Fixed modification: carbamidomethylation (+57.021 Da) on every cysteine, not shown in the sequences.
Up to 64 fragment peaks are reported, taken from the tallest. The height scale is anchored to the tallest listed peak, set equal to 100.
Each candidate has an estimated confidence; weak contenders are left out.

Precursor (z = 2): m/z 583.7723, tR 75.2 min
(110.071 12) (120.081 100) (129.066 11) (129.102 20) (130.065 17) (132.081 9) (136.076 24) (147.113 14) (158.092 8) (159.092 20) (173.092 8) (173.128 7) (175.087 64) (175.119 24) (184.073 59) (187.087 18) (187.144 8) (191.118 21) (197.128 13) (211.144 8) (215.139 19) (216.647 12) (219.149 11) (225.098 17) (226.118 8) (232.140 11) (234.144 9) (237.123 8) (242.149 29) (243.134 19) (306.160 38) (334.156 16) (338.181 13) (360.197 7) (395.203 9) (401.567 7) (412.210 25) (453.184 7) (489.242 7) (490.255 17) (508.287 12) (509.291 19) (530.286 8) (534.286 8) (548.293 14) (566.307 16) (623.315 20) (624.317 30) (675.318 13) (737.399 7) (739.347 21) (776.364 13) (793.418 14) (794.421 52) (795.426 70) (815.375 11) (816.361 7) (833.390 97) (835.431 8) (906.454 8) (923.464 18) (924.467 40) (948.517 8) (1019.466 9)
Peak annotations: 120.081 is immonium F; 833.390 is y7; 306.160 is a2; 175.119 is y1; 159.092 is immonium W; 334.156 is b2; 675.318 is y5; 776.364 is y6; 815.375 is y7-18; 1019.466 is y8; 158.092 is y1-17; 360.197 is y3; 816.361 is y7-17; 489.242 is y4
ID: FWGTWENAR
Match probability: 99%
Error: -0.4 ppm; Explained intensity: 29%; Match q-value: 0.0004; Order taken from the database: N7-A8
Likely interfering peptide: GALEGIDLYGR/2 at m/z 582.31, with 129.066 is b2; 232.140 is y2; 242.149 is b3; 395.203 is y3; 508.287 is y4; 623.315 is y5; 793.418 is y7

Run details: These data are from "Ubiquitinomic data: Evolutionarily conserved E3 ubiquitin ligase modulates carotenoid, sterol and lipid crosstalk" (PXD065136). The sample analysed here came from Phaffia rhodozyma. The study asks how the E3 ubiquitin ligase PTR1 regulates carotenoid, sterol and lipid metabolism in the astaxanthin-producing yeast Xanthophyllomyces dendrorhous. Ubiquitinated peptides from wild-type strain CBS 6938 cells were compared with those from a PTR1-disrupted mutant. Sample details: strain: CBS 6938; genotype: wild type; material: cells; time: 12 h culture; extract: K-ε-GG ubiquitin remnant peptide enrichment. enzyme=trypsin. These are HCD spectra acquired on Q Exactive HF-X.